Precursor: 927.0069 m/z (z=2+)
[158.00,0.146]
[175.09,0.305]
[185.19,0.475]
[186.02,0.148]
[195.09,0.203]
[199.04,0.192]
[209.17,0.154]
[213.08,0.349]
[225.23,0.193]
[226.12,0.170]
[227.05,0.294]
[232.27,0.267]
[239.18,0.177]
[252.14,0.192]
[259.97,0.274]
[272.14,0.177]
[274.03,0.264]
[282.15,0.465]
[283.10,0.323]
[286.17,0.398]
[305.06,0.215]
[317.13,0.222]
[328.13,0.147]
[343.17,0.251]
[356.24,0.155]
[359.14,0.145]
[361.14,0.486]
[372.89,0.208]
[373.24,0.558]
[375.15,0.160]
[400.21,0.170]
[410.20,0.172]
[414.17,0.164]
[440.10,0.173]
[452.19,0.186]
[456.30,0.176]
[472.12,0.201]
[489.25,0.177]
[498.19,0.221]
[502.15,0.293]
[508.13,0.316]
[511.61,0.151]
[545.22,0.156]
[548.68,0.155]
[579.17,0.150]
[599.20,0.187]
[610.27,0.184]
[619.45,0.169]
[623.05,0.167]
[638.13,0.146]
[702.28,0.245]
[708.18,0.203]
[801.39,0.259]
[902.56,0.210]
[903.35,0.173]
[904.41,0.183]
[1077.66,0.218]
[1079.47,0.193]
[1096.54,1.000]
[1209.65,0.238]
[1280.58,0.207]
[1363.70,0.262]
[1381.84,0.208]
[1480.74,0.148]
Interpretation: VLC(cam)VTALGHTVAEAQKR
Probability: 99%
Modified residues: carbamidomethylation on C3
Mass error: +0.2 ppm
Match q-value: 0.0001
From protein: Phosphoribosylamine--glycine ligase (purD, Q8X612)
Neutral mass: 1851.999 Da
Residues whose order the peaks leave open: V1-L2, G8-H9, A12-E13, A14-K16
Marked peaks:
  175.09 y1+
  502.15 y4+
  702.28 y6+
  801.39 y7+
  902.56 y8+
  1096.54 y10+
  548.68 y10++
  1209.65 y11+
  1280.58 y12+
  1381.84 y13+
  1480.74 y14+
  213.08 b2+
  373.24 b3+
  472.12 b4+
  158.00 y1-NH3+
  286.17 y2-NH3+
  414.17 y3-NH3+
  1079.47 y10-NH3+
  1363.70 y13-H2O+
  195.09 b2-H2O+
  185.19 a2+
  545.22 a5+

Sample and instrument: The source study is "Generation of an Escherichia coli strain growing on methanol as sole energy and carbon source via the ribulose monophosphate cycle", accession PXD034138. Sample origin: Escherichia coli. Sample conditions: material: cells. The protein sample was treated with trypsin for digestion. For these measurements the instrument was Orbitrap Fusion Lumos. Fragments were measured at unit resolution, so match them within 0.5 m/z.